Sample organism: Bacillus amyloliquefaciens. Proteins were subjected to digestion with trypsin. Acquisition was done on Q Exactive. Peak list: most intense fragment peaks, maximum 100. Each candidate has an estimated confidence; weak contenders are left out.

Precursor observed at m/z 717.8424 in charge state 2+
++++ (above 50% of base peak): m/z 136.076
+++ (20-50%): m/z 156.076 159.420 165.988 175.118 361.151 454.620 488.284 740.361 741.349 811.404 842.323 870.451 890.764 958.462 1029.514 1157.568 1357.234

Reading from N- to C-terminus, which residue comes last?
Arginine, written R.

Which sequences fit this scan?
1. YNGAAFAHDAIER, 99%

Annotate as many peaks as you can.
175.118  y1
488.284  y4
740.361  y6
811.404  y7
958.462  y8
1029.514  y9
1157.568  y11
136.076  imm. Y

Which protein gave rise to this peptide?
SrfAB (A0A1J0F5W7), residues 404 to 416 (other genes whose proteins hold it: 3).

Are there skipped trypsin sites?
It has none.

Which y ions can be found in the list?
y1, y4, y6, y7, y8, y9 and y11.